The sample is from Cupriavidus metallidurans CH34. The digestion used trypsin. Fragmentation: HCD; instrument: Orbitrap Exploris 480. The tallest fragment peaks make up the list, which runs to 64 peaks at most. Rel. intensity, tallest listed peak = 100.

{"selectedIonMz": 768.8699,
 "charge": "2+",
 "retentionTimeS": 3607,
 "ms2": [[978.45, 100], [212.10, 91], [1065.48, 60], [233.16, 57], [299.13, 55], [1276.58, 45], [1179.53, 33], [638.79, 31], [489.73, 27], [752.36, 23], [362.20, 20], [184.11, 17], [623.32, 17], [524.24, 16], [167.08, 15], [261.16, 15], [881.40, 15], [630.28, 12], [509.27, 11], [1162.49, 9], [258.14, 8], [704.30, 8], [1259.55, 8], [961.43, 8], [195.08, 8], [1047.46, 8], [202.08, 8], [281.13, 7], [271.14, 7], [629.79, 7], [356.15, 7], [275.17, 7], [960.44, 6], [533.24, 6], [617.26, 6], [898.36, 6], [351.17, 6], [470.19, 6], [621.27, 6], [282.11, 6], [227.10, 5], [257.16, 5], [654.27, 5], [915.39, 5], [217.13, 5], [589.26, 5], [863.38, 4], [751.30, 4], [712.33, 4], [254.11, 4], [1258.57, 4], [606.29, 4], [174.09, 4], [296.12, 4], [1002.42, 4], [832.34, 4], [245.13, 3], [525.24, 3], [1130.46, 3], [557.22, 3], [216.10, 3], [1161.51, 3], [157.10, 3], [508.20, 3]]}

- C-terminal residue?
  K (lysine).

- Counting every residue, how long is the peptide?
  It contains 13 residues.

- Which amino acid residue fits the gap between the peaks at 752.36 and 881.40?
  The spacing comes out at 129.04. That corresponds to glutamate (E), residue mass 129.04.

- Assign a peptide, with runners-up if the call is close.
  IFPNSPEENFSQK
Posterior probability: 99%

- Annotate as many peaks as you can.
  174.09 is internal NS-CO; 184.11 is internal PN-CO; 202.08 is internal NS; 212.10 is internal PN; 216.10 is internal SQ; 217.13 is internal FP-CO; 227.10 is internal PE; 233.16 is a2; 245.13 is internal FP; 257.16 is y2-H2O; 258.14 is y2-NH3; 261.16 is b2; 275.17 is y2; 281.13 is internal PNS-H2O; 299.13 is internal PNS; 356.15 is internal PEE; 362.20 is y3; 470.19 is internal PEEN; 489.73 is y8(2+); 509.27 is y4; 524.24 is y9-H2O(2+); 533.24 is y9(2+); 606.29 is y5-NH3; 617.26 is internal PEENF; 623.32 is y5; 629.79 is y11-H2O(2+); 630.28 is y11-NH3(2+); 638.79 is y11(2+); 654.27 is internal PNSPEE; 712.33 is y12(2+); 752.36 is y6; 863.38 is y7-H2O; 881.40 is y7; 960.44 is y8-H2O; 961.43 is y8-NH3; 978.45 is y8; 1065.48 is y9; 1161.51 is y10-H2O; 1162.49 is y10-NH3; 1179.53 is y10; 1258.57 is y11-H2O; 1259.55 is y11-NH3; 1276.58 is y11

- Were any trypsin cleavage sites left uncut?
  None were missed.